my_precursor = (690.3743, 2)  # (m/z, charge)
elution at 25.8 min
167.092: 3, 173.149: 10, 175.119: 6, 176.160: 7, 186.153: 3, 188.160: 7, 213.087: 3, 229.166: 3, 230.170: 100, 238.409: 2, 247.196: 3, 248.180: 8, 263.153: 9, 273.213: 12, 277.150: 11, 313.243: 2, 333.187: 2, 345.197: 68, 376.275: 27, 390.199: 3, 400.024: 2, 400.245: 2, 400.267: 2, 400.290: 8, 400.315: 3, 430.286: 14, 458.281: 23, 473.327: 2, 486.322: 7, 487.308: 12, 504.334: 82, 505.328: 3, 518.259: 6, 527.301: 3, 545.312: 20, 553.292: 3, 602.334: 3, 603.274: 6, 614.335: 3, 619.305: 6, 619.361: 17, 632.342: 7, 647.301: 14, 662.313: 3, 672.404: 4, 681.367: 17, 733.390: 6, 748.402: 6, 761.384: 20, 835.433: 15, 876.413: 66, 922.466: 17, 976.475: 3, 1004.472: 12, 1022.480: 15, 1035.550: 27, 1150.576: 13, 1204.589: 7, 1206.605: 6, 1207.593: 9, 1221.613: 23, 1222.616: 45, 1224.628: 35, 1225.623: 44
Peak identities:
* 230.170 = cleaved tag
* 345.197 = b1
* 376.275 = y1
* 430.286 = a2
* 458.281 = b2
* 486.322 = y2-18
* 487.308 = y2-17
* 504.334 = y2
* 527.301 = b3-18
* 545.312 = b3
* 602.334 = y3-17
* 614.335 = b4-18
* 619.361 = y3
* 632.342 = b4
* 681.367 = parent-18^2
* 733.390 = a5
* 748.402 = y4
* 761.384 = b5
* 835.433 = y5
* 876.413 = b6
* 922.466 = y6
* 976.475 = a7
* 1004.472 = b7
* 1035.550 = y7
Potential peptides:
1. [+229.1629]-DLSSEDQK[+229.1629]	0.99
Modifications: a TMT 6/10/11-plex tag on the N-terminus and a TMT 6/10/11-plex tag on K8
Theoretical neutral mass: 1378.7346 Da
Matched intensity: 62%
Cleavages seen: 7 of 7
Source protein: Angiogenic factor with G patch and FHA domains 1 (Aggf1, A6I4Y9)
Residues: 284-291
Order taken from the database: none

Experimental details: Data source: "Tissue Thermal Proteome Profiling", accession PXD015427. The sample was prepared from Rattus norvegicus. Digestion protease: trypsin. Setup: Q Exactive, HCD.